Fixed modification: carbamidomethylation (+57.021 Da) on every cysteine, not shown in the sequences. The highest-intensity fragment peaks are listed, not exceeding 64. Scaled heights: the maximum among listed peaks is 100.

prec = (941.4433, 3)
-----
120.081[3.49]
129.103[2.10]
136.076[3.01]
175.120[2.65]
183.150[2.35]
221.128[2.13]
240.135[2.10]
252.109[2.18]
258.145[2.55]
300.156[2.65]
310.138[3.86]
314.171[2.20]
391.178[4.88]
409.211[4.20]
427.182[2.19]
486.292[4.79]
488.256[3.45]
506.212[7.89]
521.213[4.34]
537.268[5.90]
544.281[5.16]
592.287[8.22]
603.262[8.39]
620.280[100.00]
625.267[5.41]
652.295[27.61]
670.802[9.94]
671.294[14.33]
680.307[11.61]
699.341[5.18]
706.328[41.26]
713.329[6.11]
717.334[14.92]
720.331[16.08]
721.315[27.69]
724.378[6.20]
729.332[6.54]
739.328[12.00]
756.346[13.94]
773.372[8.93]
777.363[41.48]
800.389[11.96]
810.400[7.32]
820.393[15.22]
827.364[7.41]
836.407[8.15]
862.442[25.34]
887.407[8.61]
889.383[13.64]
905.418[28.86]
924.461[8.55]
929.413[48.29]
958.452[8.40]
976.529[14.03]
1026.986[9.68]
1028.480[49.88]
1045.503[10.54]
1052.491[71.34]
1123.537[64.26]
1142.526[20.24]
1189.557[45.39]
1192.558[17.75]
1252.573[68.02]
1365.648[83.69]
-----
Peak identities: 120.081 Imm-F | 129.103 y1-H2O+ | 252.109 b2+ | 258.145 y2-H2O+ | 310.138 int. PPD | 314.171 int. LEA | 391.178 y3+ | 409.211 int. PDVP | 506.212 y4+ | 521.213 b5+ | 537.268 int. PPDVQ | 592.287 a6+ | 603.262 b6-NH3+ | 620.280 b6+ | 652.295 int. PPDVQD | 670.802 b13-H2O++ | 671.294 b13-NH3++ | 706.328 y6+ | 717.334 b7+ | 720.331 b14-H2O++ | 729.332 b14++ | 777.363 y7+ | 887.407 y8-H2O+ | 905.418 y8+ | 929.413 b9+ | 1028.480 b10+ | 1052.491 y9+ | 1123.537 y10+ | 1252.573 y11+ | 1365.648 y12+
Candidate peptides:
1. NHGPDVPPDVQDSVLEAFQASLDDEK (near certain)
Modifications: none
Formula: C121H184N32O46
Monoisotopic mass: 2821.3042 Da
Mass error: +1.4 ppm
Explained intensity: 68%
Protein match: Uncharacterized protein (BN1205_049160, A0A0F7UV55)
Taxon: Toxoplasma gondii
Observed mass: 2821.308 Da
Residues whose order the peaks leave open: N1-H2, G3-D5, P8-D9, Q11-V14, S21-L22, D24-K26

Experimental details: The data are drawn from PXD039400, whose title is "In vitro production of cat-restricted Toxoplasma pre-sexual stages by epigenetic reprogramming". The study's record names Homo sapiens and Toxoplasma gondii RH. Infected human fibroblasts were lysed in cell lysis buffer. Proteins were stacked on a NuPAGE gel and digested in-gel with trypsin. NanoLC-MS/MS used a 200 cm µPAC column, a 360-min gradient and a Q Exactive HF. Experimental condition: strain: RH AP2XII-1 mAID / AP2XI-2 mAID; material: infected human foreskin fibroblast cells; genotype: AP2XII-1 and AP2XI-2 conditional double knockdown (auxin-inducible degron); treatment: indole-3-acetic acid (AP2 depletion); time: 48 h; medium: DMEM with 10% fetal bovine serum. Digestion was done with trypsin. Measurements were performed with Q Exactive HF as the instrument.